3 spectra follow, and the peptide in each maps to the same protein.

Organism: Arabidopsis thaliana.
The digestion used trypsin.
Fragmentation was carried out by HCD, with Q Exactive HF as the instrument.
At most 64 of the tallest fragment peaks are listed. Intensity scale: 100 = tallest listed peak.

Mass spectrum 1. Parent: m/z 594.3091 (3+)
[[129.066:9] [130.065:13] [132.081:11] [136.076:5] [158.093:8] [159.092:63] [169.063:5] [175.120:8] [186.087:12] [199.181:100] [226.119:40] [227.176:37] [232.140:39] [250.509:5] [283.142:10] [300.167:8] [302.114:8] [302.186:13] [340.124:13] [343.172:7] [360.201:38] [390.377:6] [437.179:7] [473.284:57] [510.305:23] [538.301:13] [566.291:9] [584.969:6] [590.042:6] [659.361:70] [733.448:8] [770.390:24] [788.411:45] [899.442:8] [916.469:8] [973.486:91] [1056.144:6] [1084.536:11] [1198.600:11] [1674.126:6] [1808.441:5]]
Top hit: LIAGNNPQGQEWLQGR
Assignment confidence: 99%
Annotation: 129.066: internal-AG, 158.093: y1-17, 159.092: immonium W, 175.120: y1, 186.087: internal-QG, 199.181: a2, 226.119: internal-PQ, 227.176: b2, 232.140: y2, 283.142: internal-PQG, 343.172: y3-17, 360.201: y3, 473.284: y4, 566.291: b6-17, 659.361: y5, 770.390: y6-18, 788.411: y6, 899.442: y7-17, 916.469: y7, 973.486: y8, 1084.536: y9-17, 1198.600: y10

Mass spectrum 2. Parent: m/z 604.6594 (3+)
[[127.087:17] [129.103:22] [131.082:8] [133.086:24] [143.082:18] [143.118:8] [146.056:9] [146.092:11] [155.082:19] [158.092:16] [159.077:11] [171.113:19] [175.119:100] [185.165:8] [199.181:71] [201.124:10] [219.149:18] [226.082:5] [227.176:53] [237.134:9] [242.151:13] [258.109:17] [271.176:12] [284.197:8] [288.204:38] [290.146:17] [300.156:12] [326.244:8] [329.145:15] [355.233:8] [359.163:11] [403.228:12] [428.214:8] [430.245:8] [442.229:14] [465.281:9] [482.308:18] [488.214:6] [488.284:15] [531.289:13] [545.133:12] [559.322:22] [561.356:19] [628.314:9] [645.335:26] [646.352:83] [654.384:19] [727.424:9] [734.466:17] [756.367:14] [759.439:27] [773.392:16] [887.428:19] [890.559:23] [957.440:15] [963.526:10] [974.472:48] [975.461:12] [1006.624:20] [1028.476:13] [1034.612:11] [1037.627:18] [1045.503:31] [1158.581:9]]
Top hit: ILVAAADLASNQNQLDR
Assignment confidence: 99%
Annotation: 131.082: internal-AS-28, 143.082: internal-AA, 143.118: internal-VA-28, 158.092: y1-17, 159.077: internal-AS, 171.113: internal-VA, 175.119: y1, 199.181: a2, 227.176: b2, 242.151: internal-QL, 258.109: internal-AAD, 284.197: internal-LVA, 290.146: y2, 300.156: internal-ADL, 326.244: b3, 329.145: internal-AAAD, 355.233: internal-LVAA, 403.228: y3, 531.289: y4, 645.335: y5, 654.384: b7, 756.367: y6-17, 773.392: y6, 887.428: y7, 957.440: y8-17, 974.472: y8, 1028.476: y9-17, 1045.503: y9, 1158.581: y10

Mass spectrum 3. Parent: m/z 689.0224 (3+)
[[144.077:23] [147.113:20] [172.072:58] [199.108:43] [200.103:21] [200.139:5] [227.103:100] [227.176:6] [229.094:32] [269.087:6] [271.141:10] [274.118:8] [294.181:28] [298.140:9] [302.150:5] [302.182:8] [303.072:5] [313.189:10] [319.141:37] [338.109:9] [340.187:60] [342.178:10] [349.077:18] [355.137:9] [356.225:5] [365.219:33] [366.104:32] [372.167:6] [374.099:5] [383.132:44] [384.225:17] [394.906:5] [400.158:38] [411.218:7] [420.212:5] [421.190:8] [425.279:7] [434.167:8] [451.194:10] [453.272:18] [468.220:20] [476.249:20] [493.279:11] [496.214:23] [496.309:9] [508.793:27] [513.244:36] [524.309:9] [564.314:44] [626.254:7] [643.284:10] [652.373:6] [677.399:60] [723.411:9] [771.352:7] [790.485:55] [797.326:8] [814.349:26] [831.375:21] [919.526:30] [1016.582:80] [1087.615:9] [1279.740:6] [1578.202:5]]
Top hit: [+43.0058]-QNNIFNGFAPEILAQAFK
Assignment confidence: 90%
Annotation: 144.077: a1, 147.113: y1, 172.072: b1, 199.108: internal-PE-28, 200.103: internal-AQ, 227.103: internal-PE, 227.176: internal-IL, 229.094: internal-NN, 269.087: b2-17, 271.141: internal-AQA, 294.181: y2, 298.140: internal-APE, 313.189: internal-LAQ, 319.141: internal-FNG, 340.187: internal-PEI, 342.178: internal-NNI, 365.219: y3, 372.167: a3, 383.132: b3-17, 384.225: internal-LAQA, 400.158: b3, 453.272: internal-PEIL, 476.249: y4-17, 493.279: y4, 496.214: b4-17, 508.793: y9^2, 513.244: b4, 524.309: internal-PEILA, 564.314: y5, 643.284: b5-17, 677.399: y6, 790.485: y7, 814.349: b7-17, 831.375: b7, 919.526: y8, 1016.582: y9, 1087.615: y10

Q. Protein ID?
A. 12S seed storage protein CRB (CRB, P15456).

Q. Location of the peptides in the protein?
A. ILVAAADLASNQNQLDR (163-179), LIAGNNPQGQEWLQGR (185-200), QNNIFNGFAPEILAQAFK (205-222).

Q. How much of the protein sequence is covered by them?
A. Coverage: 51 of 455 residues, 11%.